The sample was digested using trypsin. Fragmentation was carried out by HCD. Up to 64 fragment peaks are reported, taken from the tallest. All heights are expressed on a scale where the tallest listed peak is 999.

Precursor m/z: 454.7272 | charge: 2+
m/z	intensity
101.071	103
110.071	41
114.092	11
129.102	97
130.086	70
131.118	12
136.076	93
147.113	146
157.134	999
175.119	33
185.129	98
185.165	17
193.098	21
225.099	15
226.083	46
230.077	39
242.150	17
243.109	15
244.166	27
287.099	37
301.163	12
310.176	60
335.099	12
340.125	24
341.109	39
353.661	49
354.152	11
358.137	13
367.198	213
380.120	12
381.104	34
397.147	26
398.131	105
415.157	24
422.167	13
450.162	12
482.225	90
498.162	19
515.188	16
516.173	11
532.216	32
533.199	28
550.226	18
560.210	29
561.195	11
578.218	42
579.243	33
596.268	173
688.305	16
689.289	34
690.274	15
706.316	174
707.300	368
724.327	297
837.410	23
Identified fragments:
157.134 a2
707.300 y6-NH3
724.327 y6
367.198 y3
706.316 y6-H2O
596.268 y5
147.113 y1
101.071 imm Q
185.129 b2
129.102 y1-H2O
136.076 imm Y
482.225 y4
130.086 y1-NH3
310.176 y2
353.661 y6-H2O 2+
230.077 int(ND)
287.099 int(NDG)
579.243 y5-NH3
415.157 int(QNDG)
837.410 y7
242.150 int(IQ)
243.109 int(QN)
358.137 int(QND)
450.162 int(NDGY)
354.152 y6-NH3 2+
Assignment: AIQNDGYK
P(correct): 99%
Lower-ranked matches: -
Chemical formula: C39H61N11O14; Cleavages seen: 7 of 7; Termini: one end was not made by the enzyme; Residues the ladder does not order: none